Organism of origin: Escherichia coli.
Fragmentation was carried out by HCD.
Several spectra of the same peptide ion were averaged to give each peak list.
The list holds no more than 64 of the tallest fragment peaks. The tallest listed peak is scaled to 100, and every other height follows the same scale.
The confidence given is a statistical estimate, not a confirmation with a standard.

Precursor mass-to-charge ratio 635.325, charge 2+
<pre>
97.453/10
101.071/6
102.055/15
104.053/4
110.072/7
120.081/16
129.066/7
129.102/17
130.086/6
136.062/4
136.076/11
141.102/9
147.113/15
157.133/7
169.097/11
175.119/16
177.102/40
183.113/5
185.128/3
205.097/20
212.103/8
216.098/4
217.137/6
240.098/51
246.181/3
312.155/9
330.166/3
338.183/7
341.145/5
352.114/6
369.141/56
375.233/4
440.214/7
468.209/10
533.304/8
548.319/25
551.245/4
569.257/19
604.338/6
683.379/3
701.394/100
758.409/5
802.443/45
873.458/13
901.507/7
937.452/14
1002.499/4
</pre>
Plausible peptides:
  Q[-17.0265]QEVTPAGTSIR 99%
Matched intensity: 63%
Source protein: Uncharacterized protein YhhM (yhhM, P37615)
Protein positions: 60-71
Order taken from the database: Q1-Q2, G8-T9, S10-I11
Annotation: 701.394 -> y7 | 369.141 -> b3 | 240.098 -> b2 | 802.443 -> y8 | 569.257 -> b5 | 175.119 -> y1 | 102.055 -> E immonium | 169.097 -> int. PA | 468.209 -> b4 | 312.155 -> int. EVT-H2O | 141.102 -> int. PA-CO | 533.304 -> y5 | 212.103 -> a2 | 440.214 -> a4 | 129.066 -> int. AG | 901.507 -> y9 | 101.071 -> Q immonium | 352.114 -> b3-NH3 | 604.338 -> y6 | 341.145 -> a3 | 551.245 -> b5-H2O | 375.233 -> y3 | 330.166 -> int. EVT | 683.379 -> y7-H2O